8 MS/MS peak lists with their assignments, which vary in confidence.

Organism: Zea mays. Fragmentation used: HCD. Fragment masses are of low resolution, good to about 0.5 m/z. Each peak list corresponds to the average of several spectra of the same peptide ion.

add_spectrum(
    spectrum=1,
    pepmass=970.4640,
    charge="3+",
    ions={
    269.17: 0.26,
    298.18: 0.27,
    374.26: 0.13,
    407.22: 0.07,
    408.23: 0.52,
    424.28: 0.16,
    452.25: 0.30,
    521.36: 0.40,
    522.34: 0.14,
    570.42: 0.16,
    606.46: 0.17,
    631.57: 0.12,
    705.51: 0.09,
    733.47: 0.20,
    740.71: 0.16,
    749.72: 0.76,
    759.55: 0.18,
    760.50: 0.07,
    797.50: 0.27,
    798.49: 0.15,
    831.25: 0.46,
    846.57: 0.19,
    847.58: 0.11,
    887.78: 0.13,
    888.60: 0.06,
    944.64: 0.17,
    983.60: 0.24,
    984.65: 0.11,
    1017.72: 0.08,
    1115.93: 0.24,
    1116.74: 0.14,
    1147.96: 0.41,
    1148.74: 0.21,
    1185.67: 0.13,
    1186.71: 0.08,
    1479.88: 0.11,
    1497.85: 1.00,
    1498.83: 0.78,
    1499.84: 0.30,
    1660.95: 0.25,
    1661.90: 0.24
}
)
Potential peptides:
1) NGPAEFPYM[Oxidation]LLYPNTSDHSGAAAGLTAK, probability 90%
Peak annotations:
mz,ion
269.17,b3
452.25,b5-NH3
631.57,y7
733.47,y21+++
749.72,y16++
759.55,y9
760.50,y9 isotope
831.25,y17++
846.57,y10
847.58,y10 isotope
887.78,y18++
983.60,y11
984.65,y11 isotope
1017.72,y20++
1147.96,y22++
1185.67,y13
1186.71,y13 isotope
1497.85,y16
1498.83,y16 isotope
1660.95,y17
1661.90,y17 isotope

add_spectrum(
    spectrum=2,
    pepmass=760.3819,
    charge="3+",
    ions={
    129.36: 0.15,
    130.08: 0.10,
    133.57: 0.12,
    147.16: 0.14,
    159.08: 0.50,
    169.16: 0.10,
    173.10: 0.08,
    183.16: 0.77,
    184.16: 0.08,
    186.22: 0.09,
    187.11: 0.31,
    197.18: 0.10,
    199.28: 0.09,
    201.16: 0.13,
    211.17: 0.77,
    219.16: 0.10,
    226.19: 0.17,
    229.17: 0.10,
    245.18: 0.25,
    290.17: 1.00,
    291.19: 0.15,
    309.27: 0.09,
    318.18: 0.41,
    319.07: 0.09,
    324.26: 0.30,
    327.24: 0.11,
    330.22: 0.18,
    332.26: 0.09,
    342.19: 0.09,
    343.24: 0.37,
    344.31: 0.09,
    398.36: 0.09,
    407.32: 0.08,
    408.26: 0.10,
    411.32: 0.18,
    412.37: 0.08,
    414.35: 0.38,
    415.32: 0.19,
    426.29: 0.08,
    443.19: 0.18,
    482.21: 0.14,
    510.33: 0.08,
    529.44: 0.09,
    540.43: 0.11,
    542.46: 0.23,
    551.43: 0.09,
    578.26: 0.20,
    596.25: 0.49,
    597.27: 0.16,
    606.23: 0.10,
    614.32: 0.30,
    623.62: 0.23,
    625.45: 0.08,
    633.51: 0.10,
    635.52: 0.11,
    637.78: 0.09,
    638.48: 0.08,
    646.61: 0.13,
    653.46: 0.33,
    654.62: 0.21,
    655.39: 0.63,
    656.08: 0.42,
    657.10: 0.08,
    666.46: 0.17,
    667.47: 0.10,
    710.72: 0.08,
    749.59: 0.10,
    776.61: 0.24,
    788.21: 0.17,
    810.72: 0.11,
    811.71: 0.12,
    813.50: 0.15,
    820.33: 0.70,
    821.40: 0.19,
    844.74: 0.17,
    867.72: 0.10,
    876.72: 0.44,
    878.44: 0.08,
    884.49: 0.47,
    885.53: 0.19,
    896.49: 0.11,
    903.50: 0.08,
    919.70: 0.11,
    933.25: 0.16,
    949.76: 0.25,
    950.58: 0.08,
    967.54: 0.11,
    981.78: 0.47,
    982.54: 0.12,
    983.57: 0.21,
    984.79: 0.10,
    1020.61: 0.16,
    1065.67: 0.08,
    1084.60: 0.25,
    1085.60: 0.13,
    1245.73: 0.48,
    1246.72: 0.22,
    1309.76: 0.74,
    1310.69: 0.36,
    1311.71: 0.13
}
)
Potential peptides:
1) MWPLLSGGQPQTVAM[Oxidation]HDAPVK, probability 99%
Peak annotations:
mz,ion
147.16,y1
159.08,W immonium
229.17,y2-NH3
290.17,a2
318.18,b2
343.24,y3
407.32,y7++
414.35,y4
510.33,b4-H2O
529.44,y5
655.39,y12++
666.46,y6
667.47,y6 isotope
776.61,y15++
813.50,y7
820.33,y16++
876.72,y17++
884.49,y8
885.53,y8 isotope
933.25,y18++
981.78,y19++
983.57,y9
1084.60,y10
1085.60,y10 isotope
1309.76,y12
1310.69,y12 isotope

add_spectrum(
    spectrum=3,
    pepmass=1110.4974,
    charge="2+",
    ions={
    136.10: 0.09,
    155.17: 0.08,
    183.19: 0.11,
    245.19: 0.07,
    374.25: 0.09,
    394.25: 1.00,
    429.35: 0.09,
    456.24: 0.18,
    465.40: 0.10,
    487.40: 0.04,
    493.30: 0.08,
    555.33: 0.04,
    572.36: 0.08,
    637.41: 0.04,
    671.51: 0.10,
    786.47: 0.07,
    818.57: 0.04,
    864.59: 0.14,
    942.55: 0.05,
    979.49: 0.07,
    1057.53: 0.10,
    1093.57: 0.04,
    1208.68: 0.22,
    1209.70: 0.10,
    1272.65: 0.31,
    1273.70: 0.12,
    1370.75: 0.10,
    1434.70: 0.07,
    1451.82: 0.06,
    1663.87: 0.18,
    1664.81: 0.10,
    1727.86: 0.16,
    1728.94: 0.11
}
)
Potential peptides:
1) M[Oxidation]VFVPDGADPM[Oxidation]ELDVYDFK, probability 90%
Peak annotations:
mz,ion
136.10,Y immonium
394.25,b3
465.40,a4
493.30,b4
555.33,y4-NH3
572.36,y4 or b5-H2O
671.51,y5
786.47,y6
864.59,y15++
1272.65,y10
1273.70,y10 isotope
1370.75,y11-NH3
1434.70,b13
1727.86,y15
1728.94,y15 isotope

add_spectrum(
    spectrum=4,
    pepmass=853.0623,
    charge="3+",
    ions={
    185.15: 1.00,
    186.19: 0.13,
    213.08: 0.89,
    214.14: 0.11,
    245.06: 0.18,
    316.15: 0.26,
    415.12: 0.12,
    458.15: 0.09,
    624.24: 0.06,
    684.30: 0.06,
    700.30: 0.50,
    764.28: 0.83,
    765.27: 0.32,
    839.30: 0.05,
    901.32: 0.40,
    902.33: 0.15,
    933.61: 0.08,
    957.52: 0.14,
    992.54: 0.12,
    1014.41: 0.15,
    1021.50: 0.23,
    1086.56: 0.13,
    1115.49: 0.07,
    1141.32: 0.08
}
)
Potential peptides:
1) LVVDEATNDDN[Deamidated]SVVALHPDTM[Oxidation]ER, probability 35%
2) LVVDEATN[Deamidated]DDNSVVALHPDTM[Oxidation]ER, probability 25%
3) none of these, probability 40%
The site of the modification is ambiguous.
Peak annotations (first sequence):
mz,ion
185.15,a2
213.08,b2
700.30,a7
764.28,y6
765.27,y6 isotope
901.32,y7
902.33,y7 isotope
957.52,b9 or y17-NH3++
992.54,y18-H2O++
1014.41,y8

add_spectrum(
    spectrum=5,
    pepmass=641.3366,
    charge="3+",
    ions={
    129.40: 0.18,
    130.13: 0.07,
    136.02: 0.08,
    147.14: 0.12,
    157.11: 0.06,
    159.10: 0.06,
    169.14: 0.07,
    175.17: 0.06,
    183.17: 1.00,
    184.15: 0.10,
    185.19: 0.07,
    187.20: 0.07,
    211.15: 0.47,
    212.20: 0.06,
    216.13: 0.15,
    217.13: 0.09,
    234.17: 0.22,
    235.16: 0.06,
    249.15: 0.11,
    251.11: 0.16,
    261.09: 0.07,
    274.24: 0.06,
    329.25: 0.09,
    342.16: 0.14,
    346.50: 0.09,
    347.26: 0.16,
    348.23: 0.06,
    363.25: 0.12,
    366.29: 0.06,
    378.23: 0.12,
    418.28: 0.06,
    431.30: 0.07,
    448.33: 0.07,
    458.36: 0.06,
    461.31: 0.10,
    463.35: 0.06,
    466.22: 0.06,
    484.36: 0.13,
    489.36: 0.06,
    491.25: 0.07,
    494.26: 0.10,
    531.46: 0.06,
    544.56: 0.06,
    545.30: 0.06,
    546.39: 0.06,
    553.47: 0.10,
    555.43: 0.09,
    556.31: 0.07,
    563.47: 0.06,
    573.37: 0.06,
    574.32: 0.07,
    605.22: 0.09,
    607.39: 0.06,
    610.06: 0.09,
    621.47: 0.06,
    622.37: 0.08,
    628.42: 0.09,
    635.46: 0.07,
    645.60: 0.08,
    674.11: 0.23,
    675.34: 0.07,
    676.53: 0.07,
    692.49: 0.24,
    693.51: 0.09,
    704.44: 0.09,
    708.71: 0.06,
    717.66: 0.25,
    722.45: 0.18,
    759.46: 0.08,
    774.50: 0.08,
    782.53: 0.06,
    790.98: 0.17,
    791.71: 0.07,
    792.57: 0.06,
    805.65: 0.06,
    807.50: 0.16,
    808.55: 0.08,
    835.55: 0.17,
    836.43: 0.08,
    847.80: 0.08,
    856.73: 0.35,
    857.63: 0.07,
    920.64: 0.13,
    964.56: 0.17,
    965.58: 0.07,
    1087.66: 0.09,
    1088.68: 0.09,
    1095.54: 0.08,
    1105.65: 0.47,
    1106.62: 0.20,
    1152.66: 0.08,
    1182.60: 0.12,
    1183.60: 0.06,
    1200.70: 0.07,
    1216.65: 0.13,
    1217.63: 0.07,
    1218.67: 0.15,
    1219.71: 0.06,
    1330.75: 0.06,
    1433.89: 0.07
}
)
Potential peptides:
1) PIMFSGAIGQIDHAHISK, probability 99%
Peak annotations:
mz,ion
130.13,y1-NH3
147.14,y1
183.17,a2
211.15,b2
216.13,y2-H2O
234.17,y2
329.25,y3-H2O
342.16,b3
347.26,y3
466.22,y4-H2O
484.36,y4
489.36,b4
553.47,y10++
555.43,y5
610.06,y11++
645.60,y12++
674.11,y13++
692.49,y6
693.51,y6 isotope
704.44,b7
717.66,y14++
790.98,y15++
807.50,y7
808.55,y7 isotope
856.73,y16++
920.64,y8
1105.65,y10
1106.62,y10 isotope
1200.70,y11-H2O
1218.67,y11
1219.71,y11 isotope
1433.89,y14

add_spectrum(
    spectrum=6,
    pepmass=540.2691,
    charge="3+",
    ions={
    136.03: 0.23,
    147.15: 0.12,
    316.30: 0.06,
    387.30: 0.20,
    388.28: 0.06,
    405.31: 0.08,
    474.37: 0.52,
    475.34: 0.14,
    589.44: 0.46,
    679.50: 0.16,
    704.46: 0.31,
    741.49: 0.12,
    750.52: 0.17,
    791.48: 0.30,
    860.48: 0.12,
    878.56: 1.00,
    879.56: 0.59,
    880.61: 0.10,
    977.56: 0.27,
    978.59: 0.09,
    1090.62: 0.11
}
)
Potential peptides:
1) LM[Oxidation]MHLVSSDDSLVR, probability 55%
2) LMM[Oxidation]HLVSSDDSLVR, probability 45%
The site of the modification is ambiguous.
Peak annotations (first sequence):
mz,ion
387.30,y3
388.28,y3 isotope
474.37,y4
475.34,y4 isotope
589.44,y5
704.46,y6
741.49,b6
791.48,y7
860.48,y8-H2O
878.56,y8
879.56,y8 isotope
977.56,y9
978.59,y9 isotope
1090.62,y10

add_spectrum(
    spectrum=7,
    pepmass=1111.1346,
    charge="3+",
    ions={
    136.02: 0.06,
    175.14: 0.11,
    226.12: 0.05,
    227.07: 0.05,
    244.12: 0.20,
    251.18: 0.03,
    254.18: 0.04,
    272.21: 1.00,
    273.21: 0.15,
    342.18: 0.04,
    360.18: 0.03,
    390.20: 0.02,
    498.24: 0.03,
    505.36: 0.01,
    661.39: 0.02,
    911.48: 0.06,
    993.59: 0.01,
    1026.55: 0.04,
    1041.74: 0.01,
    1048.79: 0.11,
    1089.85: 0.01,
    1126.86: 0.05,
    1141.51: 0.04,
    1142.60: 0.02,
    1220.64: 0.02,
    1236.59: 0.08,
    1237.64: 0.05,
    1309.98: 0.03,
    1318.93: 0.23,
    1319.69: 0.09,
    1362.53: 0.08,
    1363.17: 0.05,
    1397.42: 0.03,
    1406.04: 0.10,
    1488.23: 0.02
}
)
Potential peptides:
1) NEDYSSPSSLRPPSNTNNTEDDFDDFDPR, probability 90%
Peak annotations:
mz,ion
136.02,Y immonium
175.14,y1
226.12,b2-H2O
244.12,b2
254.18,y2-H2O
272.21,y2
342.18,b3-NH3
911.48,y7
1026.55,y8
1048.79,y18++
1141.51,y9
1142.60,y9 isotope
1236.59,b11
1237.64,b11 isotope
1318.93,y23++
1362.53,y24++
1406.04,y25++

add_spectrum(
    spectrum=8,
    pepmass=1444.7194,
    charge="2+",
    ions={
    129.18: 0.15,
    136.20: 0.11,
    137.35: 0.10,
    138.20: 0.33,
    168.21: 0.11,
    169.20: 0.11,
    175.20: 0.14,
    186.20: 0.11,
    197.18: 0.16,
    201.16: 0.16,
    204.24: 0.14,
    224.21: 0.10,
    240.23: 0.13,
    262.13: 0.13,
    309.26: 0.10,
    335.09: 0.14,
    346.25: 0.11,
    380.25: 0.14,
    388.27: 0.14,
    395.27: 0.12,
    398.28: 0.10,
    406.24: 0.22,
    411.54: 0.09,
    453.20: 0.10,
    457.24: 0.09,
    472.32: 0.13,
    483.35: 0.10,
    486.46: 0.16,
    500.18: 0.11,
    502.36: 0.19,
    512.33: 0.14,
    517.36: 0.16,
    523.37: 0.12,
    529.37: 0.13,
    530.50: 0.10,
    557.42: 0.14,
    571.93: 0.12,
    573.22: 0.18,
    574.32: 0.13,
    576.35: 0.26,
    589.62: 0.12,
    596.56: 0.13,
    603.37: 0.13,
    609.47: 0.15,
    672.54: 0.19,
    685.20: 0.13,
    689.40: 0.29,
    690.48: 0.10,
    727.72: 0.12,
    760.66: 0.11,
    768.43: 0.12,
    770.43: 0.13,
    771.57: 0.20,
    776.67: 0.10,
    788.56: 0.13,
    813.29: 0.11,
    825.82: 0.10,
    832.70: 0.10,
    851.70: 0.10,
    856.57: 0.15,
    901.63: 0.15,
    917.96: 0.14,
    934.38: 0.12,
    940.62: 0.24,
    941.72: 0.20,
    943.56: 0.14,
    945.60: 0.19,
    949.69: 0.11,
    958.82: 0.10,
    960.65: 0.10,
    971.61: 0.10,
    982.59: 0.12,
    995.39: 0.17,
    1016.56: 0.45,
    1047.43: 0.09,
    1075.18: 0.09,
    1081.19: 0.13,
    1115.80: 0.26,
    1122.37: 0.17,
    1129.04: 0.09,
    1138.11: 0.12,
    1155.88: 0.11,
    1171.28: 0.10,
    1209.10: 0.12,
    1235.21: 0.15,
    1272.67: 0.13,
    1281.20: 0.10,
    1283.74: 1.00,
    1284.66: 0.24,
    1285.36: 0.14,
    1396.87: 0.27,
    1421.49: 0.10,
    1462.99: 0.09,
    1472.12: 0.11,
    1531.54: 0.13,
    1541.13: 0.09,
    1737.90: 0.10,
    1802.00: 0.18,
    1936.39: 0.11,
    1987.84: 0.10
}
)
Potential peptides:
1) MAENATAVLSVEEM[Oxidation]LPAVAQGAIGIAC[Carbamidomethyl]R, probability 99%
Peak annotations:
mz,ion
175.20,y1 or a2
388.27,y3-H2O
406.24,y3
500.18,b5-NH3
502.36,y4-NH3
517.36,b5
576.35,y5
689.40,b7 or y6
770.43,b8-H2O
788.56,b8
901.63,b9 or y17++
945.60,y9
960.65,a10
971.61,b10-NH3
1016.56,y10
1115.80,y11
1283.74,y13
1284.66,y13 isotope
1396.87,y14
1802.00,y17